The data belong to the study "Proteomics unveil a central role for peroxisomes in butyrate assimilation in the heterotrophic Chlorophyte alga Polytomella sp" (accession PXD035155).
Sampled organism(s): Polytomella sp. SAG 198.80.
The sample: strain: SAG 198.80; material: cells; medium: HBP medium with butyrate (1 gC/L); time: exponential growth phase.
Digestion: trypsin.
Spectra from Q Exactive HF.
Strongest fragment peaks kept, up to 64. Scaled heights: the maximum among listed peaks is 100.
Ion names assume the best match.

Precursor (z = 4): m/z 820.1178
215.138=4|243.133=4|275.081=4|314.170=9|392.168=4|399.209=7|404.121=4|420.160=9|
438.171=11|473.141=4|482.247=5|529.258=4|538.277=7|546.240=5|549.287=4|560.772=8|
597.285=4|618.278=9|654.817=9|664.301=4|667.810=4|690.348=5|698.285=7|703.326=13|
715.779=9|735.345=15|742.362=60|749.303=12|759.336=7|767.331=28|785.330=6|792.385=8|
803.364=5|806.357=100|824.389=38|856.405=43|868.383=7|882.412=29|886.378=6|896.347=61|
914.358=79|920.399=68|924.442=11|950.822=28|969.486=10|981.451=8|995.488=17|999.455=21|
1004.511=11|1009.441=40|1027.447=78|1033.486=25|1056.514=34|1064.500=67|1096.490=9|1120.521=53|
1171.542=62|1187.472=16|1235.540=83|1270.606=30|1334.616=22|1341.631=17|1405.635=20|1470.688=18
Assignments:
| m/z | ion |
|---|---|
| 399.209 | y3 +HSR |
| 546.240 | y4 +M(ox) |
| 806.357 | y6 +PY |
| 920.399 | y7 +N |
| 1033.486 | y8 +L |
| 1120.521 | y9 +S |
| 1235.540 | y10 +D |
| 618.278 | y10 2+ |
| 1334.616 | y11 +V |
| 667.810 | y11 2+ |
| 1405.635 | y12 +A |
| 703.326 | y12 2+ |
| 824.389 | y14 2+ +IE |
| 924.442 | y16 2+ +SI |
| 438.171 | b4 |
| 698.285 | b6 +PY |
| 785.330 | b7 +S |
| 914.358 | b8 +E |
| 1027.447 | b9 +I |
| 1187.472 | b10 +C(cam) |
| 715.779 | b12 2+ +NE |
| 482.247 | y4-CH4SO |
| 742.362 | y6-CH4SO |
| 856.405 | y7-CH4SO |
| 969.486 | y8-CH4SO |
| 1056.514 | y9-CH4SO |
| 1171.542 | y10-CH4SO |
| 1270.606 | y11-CH4SO |
| 1470.688 | y13-CH4SO |
| 759.336 | y13-NH3 2+ |
| 792.385 | y14-CH4SO 2+ |
| 420.160 | b4-H2O |
| 896.347 | b8-H2O |
| 1009.441 | b9-H2O |
| 215.138 | internal EI-CO |
| 243.133 | internal EI |
| 275.081 | internal C(cam)N |
| 314.170 | internal IEA |
| 404.121 | internal C(cam)NE |
Likeliest peptide: ENGHPYSEIC(cam)NESIIEAVDSLNPYM(ox)HSR (99%)
Calculated mass: 3276.4452 Da
Mass error: -0.9 ppm
Matched intensity: 76%
Backbone bonds with an ion: 17 of 27
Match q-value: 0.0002
Order not fixed by the main ion series: E1-H4, P5-Y6, N11-E12, S13-I14, I15-E16, P23-Y24, H26-R28